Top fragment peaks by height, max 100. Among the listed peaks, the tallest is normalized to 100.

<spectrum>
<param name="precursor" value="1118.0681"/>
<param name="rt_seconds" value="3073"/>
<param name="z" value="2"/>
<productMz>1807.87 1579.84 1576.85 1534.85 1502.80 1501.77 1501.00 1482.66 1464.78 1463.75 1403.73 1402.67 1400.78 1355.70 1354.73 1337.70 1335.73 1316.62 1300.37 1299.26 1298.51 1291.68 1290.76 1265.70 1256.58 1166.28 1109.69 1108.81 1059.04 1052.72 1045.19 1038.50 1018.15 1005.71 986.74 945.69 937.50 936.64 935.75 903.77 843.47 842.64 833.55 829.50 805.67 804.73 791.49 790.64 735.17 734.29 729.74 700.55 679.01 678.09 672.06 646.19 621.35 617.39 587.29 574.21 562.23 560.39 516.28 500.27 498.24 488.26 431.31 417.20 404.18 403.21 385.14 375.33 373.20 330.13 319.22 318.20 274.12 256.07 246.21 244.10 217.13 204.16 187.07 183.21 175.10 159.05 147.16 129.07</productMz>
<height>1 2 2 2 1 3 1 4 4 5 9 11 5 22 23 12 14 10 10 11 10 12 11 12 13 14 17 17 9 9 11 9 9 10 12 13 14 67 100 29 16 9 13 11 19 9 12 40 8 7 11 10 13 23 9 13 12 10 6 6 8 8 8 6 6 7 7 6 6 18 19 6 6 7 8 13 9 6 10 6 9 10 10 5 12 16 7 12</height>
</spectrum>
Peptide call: SFKEEIVHFNISEDNTVVK
Confidence in the match: 98%
Modifications: none
Formula: C100H155N25O33
Precursor error: -0.1 ppm
Bonds covered: 7 of 18
Protein: Small subunit processome component 20 homolog (Utp20, Q5XG71)
Position in protein: 984-1002
Protein's organism: Mus musculus
Precursor neutral mass: 2234.122 Da
Order taken from the database: S1-E5, F9-D14, N15-V17
Fragment assignments: y1-H2O 129.07, y1 147.16, b2-H2O 217.13, y2 246.21, y5 560.39, b5 621.35, b6 734.29, b7 833.55, b18++ 1045.19, y11 1265.70, y12 1402.67, y12 13C 1403.73, y13 1501.77, y13 13C 1502.80

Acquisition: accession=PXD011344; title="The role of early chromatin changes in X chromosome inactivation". Taxon: Mus musculus. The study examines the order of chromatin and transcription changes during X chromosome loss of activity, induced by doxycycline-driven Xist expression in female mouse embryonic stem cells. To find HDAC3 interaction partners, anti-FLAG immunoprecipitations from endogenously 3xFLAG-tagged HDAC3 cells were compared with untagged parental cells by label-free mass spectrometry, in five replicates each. Sample details: strain: TX1072 female embryonic stem cell line or derived clone; material: embryonic stem cell nuclear extract; extract: anti-FLAG immunoprecipitation, on-bead digest. Proteins were proteolysed with trypsin. Tandem mass spectra were obtained on Orbitrap Fusion by means of HCD fragmentation. MS2 resolution: low (0.5 m/z tolerance).